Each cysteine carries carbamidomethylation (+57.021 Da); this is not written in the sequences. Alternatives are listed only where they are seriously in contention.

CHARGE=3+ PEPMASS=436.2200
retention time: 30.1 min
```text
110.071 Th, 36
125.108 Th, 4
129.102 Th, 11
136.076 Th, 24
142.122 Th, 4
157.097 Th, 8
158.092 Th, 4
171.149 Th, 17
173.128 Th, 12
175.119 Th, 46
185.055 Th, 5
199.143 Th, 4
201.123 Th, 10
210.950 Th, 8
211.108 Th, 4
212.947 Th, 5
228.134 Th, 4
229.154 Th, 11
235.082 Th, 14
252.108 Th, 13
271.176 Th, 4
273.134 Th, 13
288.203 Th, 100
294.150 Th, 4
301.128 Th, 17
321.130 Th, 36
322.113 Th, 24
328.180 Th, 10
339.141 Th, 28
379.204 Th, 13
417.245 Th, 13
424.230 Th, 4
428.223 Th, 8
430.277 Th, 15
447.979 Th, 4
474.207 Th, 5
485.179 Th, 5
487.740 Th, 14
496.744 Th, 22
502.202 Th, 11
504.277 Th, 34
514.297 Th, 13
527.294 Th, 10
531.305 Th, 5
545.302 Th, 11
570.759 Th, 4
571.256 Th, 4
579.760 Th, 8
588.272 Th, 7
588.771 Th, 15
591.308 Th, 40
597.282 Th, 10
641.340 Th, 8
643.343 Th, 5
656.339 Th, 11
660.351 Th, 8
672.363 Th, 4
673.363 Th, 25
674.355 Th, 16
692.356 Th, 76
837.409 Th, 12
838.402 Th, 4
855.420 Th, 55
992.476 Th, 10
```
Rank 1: LSNHYTSSEIR
Assignment confidence: 0.90
Mods: none
Formula: C55H87N17O20
Mass error: +5.2 ppm
Matched intensity: 67%
Bond coverage: 10 of 10
Neutral mass: 1305.638 Da
Labelled peaks: {"y1": 175.119, "y2": 288.203, "y3": 417.245, "y4": 504.277, "y5": 591.308, "y6": 692.356, "y7": 855.420, "y8": 992.476, "y8 2+": 496.744, "y10 2+": 597.282, "b2": 201.123, "y1-NH3": 158.092, "y2-NH3": 271.176, "y7-H2O": 837.409, "y8-H2O 2+": 487.740, "y10-H2O 2+": 588.272, "y10-NH3 2+": 588.771, "a2": 173.128, "int. NH": 252.108, "int. HY-CO": 273.134, "int. HY": 301.128, "int. SNH-H2O": 321.130, "int. SNH": 339.141, "int. SNHY": 502.202, "immonium H": 110.071, "immonium Y": 136.076}

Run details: The sample comes from Homo sapiens. Method used for fragmentation: HCD.